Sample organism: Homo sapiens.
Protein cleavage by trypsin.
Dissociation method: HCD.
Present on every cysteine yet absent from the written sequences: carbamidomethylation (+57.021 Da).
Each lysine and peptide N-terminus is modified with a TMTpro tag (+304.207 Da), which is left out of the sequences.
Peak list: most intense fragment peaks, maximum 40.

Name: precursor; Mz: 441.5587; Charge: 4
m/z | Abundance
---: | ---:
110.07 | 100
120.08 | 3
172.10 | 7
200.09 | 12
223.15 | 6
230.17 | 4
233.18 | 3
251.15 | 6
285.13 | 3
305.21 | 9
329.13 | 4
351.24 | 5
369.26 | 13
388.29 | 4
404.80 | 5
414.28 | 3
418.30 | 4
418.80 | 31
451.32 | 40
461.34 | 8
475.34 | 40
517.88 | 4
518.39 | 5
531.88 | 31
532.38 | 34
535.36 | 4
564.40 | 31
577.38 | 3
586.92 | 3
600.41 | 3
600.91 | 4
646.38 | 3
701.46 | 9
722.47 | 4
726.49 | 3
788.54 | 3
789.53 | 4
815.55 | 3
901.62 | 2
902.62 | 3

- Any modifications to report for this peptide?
  No modification to report.

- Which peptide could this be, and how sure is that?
  LVKLHIK (98%)

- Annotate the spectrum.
  110.07: Imm-H
223.15: int. LH-CO
251.15: int. LH
305.21: cleaved tag
351.24: y(3)(2+)
418.30: b(1)
451.32: y(1)
475.34: b(3)(2+)
531.88: b(4)(2+)
532.38: int. VK
564.40: y(2)
600.41: b(5)(2+)
600.91: b(5)(2+) isotope
701.46: y(3)

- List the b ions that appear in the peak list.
  b1, b3, b4 and b5.

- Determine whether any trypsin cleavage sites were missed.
  1, C-terminal to K3.

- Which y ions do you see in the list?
  y1, y2 and y3.

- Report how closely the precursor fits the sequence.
  From the calculated m/z, 441.5576, an error of +2.4 ppm follows.